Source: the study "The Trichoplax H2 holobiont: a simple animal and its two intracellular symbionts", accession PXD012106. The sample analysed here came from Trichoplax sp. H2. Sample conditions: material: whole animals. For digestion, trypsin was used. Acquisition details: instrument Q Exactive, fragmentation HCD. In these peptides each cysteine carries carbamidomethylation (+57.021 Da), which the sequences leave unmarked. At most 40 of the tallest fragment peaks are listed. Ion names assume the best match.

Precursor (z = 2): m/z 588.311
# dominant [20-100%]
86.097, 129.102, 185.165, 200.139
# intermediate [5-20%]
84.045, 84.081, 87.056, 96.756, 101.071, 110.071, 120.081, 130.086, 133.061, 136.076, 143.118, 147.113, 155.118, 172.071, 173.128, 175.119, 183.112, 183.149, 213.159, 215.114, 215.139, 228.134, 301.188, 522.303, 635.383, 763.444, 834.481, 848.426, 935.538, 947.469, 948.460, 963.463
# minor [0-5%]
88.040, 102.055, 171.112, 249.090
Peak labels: y_1 +K (147.113) | y_8 (848.426) | y_9 +D (963.463) | b_2 +IV (213.159) | y_1-H2O (129.102) | y_1-NH3 (130.086) | a_2 (185.165) | immonium E-H2O (84.045) | immonium K-NH3 (84.081) | immonium L/I (86.097) | immonium D (88.040) | immonium E (102.055)
First choice: IVDGESIDSIK
Confidence: fairly confident
Chemical formula: C50H86N12O20
Explained intensity: 52%
Bonds covered: 3 of 10
From protein: Ubiquitin carboxyl-terminal hydrolase 7 (TRIADDRAFT_21658, B3RQ40)